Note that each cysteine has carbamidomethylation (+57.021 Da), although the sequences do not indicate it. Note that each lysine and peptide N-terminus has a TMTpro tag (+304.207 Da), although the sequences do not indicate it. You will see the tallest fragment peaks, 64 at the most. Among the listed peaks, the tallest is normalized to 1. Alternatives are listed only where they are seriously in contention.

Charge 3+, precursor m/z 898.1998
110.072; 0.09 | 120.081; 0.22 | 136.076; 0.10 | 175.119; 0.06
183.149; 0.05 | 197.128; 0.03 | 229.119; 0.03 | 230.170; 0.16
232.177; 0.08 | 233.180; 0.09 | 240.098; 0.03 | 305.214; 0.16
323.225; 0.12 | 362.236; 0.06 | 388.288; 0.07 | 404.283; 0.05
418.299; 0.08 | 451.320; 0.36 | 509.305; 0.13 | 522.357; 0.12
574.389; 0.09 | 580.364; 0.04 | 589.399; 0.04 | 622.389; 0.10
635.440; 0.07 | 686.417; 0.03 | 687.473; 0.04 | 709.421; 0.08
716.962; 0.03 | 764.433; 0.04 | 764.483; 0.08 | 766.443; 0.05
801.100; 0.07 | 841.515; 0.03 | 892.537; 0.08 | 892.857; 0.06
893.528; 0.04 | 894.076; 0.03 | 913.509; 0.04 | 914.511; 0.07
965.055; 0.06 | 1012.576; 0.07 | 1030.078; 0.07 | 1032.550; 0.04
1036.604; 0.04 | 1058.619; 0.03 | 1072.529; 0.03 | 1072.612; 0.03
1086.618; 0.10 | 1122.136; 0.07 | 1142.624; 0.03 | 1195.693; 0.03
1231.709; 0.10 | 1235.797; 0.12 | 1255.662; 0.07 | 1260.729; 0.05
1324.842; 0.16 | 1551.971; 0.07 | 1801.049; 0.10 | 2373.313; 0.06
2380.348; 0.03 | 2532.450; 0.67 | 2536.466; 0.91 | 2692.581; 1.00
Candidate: GFISGFVENIKQELAK
Assignment confidence: 0.99
PTMs: only the fixed ones; Formula: C106[13C]21H205N23[15N]6O33; Calculated monoisotopic mass: 2691.5781 Da; Error: -0.2 ppm; Bond coverage: 15 of 15; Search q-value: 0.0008; From protein: Mitochondrial import inner membrane translocase subunit TIM44 (TIMM44, A0A9F5MYG1); Species: Python bivittatus; Observed mass: 2691.578 Da; Order not fixed by the main ion series: none
Interpreted peaks: 451.32 y1+, 522.36 y2+, 635.44 y3+, 764.48 y4+, 892.54 y5+, 1324.84 y6+, 1551.97 y8+, 362.24 b1+, 509.31 b2+, 622.39 b3+, 709.42 b4+, 766.44 b5+, 913.51 b6+, 1012.58 b7+, 1255.66 b9+, 1801.05 b11+, 965.06 b12++, 2692.58 p+, 120.08 imm F, 305.21 cleaved tag, 893.53 y5+ 13C

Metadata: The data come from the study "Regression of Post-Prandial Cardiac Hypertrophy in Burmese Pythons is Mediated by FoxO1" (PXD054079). Organism: Python bivittatus. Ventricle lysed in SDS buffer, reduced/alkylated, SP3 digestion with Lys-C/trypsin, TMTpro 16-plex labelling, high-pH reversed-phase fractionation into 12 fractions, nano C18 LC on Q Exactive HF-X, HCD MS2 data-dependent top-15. Sample conditions: material: heart ventricle tissue; mixed: pooled feeding timepoints (TMT multiplex). Proteolysis: trypsin. Instrument = Q Exactive HF-X. Multiply charged fragments may be listed at their singly charged m/z, since the data were charge-deconvoluted.